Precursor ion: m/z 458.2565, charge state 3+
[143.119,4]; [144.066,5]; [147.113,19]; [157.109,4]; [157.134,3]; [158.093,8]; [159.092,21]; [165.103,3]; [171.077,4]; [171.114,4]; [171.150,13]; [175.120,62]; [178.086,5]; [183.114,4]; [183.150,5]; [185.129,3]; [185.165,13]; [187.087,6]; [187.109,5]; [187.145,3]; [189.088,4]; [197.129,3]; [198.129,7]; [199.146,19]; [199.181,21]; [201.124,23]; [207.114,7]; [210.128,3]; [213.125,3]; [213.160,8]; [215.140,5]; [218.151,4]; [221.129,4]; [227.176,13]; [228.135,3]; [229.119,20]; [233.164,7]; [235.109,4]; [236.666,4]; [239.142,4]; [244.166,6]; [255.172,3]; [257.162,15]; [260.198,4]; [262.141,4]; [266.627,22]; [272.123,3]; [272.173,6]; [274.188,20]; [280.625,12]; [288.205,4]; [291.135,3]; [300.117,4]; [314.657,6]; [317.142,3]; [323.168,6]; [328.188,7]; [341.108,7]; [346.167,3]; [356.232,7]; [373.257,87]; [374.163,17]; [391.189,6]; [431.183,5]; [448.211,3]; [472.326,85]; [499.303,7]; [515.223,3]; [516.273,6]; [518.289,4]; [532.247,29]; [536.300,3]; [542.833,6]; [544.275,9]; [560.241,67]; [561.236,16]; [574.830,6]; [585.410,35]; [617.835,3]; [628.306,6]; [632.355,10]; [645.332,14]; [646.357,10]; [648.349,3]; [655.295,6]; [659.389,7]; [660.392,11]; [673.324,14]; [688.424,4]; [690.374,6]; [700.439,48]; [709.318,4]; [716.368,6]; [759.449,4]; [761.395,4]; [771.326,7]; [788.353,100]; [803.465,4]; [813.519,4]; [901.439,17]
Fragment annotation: y1 (175.120), y2 (274.188), y3 (373.257), y4 (472.326), y4++ (236.666), y5 (585.410), y6 (700.439), y7 (813.519), b2 (317.142), b3 (374.163), b4 (560.241), b4++ (280.625), b5 (673.324), b6 (788.353), b7 (901.439), y1-H2O (157.109), y1-NH3 (158.093), y2-NH3 (257.162), y3-NH3 (356.232), b2-NH3 (300.117), b6-NH3 (771.326), a3 (346.167), a4 (532.247), a5 (645.332), int. VV-CO (171.150), int. LV-CO (185.165), int. VV (199.146), int. LD-CO (201.124), int. LV (213.160), int. LD (229.119), int. DLV (328.188), immonium W (159.092)
Best match: RC(cam)GWLDLVVVR
Conf.: secure
Mass error: +2.3 ppm
Backbone bonds with an ion: 9 of 10
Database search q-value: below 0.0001
Protein: Adenylosuccinate synthetase (A0A8R2R9Y5)
Location: 332-342
Order not fixed by the main ion series: R1-C2

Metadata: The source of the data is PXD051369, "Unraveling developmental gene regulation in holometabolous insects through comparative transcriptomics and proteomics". organism=Bombyx mori. Conditions of this sample: material: whole animal; time: pupa, day 3 post-pupation; stage: pupa. Peptides were generated by digestion with trypsin. Note that the data were acquired on Orbitrap Exploris 480 with HCD fragmentation.